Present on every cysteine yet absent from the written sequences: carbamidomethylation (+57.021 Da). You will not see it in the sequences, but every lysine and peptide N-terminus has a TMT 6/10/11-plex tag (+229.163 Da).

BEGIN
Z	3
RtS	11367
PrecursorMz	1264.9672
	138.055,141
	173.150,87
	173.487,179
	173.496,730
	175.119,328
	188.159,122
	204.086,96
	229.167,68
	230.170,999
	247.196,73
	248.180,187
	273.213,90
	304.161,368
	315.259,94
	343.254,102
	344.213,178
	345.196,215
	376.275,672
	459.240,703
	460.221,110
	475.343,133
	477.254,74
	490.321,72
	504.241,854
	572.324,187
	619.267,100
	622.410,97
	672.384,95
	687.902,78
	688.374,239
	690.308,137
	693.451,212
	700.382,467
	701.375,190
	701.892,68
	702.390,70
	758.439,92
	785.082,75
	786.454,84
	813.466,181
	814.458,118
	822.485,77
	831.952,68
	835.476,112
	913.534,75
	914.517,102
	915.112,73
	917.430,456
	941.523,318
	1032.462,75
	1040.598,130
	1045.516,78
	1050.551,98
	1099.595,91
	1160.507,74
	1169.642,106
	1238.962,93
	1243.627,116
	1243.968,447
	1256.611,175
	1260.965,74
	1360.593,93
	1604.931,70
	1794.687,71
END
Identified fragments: 230.17 is whole tag; 376.28 is y_1; 1243.97 is parent-CH4SO^3 13C; 688.37 is b_4; 693.45 is y_4; 475.34 is y_2; 1243.63 is parent-CH4SO^3; 343.25 is b_1; 622.41 is y_3; 315.26 is a_1; 758.44 is b_9^2; 1099.60 is y_7; 1045.52 is b_7; 822.49 is y_5; 702.39 is b_8^2 13C; 701.89 is b_8^2; 831.95 is b_10^2
Best match: LTEDEVEKLM(ox)AGQEDSNGCINYEAFVK
Chance of being right: 90%
Modified residues: oxidation on M10
Formula: C155[13C]12H265N36[15N]3O56S2
Mass error: -1.2 ppm
Share of listed intensity explained: 30%
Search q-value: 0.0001

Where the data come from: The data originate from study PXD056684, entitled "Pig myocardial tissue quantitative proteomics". The sample analysed here came from Sus scrofa domesticus. Sample conditions: strain: Large White; material: myocardial tissue. Digestion of the proteins employed trypsin. Data were collected with HCD fragmentation on Orbitrap Fusion.